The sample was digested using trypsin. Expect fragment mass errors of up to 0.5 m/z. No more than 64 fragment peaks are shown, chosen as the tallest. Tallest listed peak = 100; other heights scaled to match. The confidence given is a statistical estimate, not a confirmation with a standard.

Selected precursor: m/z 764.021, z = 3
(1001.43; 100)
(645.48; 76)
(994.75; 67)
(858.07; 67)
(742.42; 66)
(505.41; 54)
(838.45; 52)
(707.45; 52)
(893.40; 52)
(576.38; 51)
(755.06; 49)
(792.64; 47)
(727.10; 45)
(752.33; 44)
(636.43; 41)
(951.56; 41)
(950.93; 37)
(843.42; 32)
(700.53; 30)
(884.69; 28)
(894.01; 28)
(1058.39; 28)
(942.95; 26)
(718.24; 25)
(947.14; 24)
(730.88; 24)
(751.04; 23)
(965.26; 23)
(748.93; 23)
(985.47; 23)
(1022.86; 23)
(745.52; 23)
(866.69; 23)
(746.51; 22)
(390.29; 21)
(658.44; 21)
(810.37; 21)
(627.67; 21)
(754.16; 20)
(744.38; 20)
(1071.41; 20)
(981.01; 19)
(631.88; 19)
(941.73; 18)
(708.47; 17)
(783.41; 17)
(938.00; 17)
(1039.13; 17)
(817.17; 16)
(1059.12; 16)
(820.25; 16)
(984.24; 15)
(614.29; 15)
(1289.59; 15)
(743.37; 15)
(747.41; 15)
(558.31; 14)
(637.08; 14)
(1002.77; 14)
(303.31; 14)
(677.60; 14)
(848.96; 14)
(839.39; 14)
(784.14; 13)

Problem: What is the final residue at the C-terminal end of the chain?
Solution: Residue: arginine (R).

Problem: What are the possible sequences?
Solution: GETEKLPSFNSVYMMADSGAR
Probability: 99%

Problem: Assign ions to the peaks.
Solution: 303.31 y3, 390.29 y4, 505.41 y5, 576.38 y6, 707.45 y7, 838.45 y8, 1001.43 y9, 817.17 y15++, 658.44 b6, 1289.59 b12, 645.48 b12++, 727.10 b13++, 792.64 b14++, 858.07 b15++, 893.40 b16++, 950.93 b17++, 994.75 b18++, 558.31 y6-H2O, 636.43 b12-H2O++, 783.41 b14-H2O++, 848.96 b15-H2O++, 884.69 b16-H2O++, 708.47 y7 M+1, 839.39 y8 M+1

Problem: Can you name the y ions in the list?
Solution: y3, y4, y5, y6, y7, y8, y9 and y15.

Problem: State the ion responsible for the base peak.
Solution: m/z 1001.43 is identified as y9, representing the last 9 residues (YMMADSGAR), charge 1+.

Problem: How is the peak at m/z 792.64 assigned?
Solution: The ion b14++ gives the peak at m/z 792.64; it corresponds to the first 14 residues (GETEKLPSFNSVYM), charge 2+.

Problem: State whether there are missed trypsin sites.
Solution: Yes, 1; the enzyme did not cut after K5.